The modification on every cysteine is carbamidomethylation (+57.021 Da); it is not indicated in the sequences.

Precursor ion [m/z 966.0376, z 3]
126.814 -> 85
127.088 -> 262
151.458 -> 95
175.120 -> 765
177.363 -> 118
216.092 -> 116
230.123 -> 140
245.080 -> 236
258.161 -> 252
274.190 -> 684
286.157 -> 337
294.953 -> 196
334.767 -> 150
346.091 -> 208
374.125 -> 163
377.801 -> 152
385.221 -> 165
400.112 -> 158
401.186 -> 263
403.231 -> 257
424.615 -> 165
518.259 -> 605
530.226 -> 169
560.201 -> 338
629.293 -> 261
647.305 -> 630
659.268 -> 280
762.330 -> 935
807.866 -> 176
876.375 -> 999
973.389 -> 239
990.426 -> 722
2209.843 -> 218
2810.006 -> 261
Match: (ac)-KVWDEEIDDDDDDNCNNDEDEVR [high]
PTMs: acetylation on the N-terminus
Chemical formula: C114H166N32O55S
Matched intensity: 76%
Cleavages seen: 8 of 22
Protein: Ermin (ERMN, Q8TAM6)
Location: 180-202
Species: Homo sapiens
Observed mass: 2895.091 Da
Stretches of unproven order: K1-C15
Assigned peaks: 175.120 (y1 +R) | 274.190 (y2 +V) | 403.231 (y3 +E) | 518.259 (y4 +D) | 647.305 (y5 +E) | 762.330 (y6 +D) | 876.375 (y7 +N) | 990.426 (y8 +N) | 385.221 (y3-H2O) | 629.293 (y5-H2O) | 973.389 (y8-NH3) | 245.080 (internal DE) | 258.161 (internal VW-CO) | 286.157 (internal VW) | 346.091 (internal DDD) | 374.125 (internal DEE) | 401.186 (internal VWD) | 530.226 (internal VWDE) | 560.201 (internal WDEE)

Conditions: This sample is of Homo sapiens origin. Dissociation method: HCD.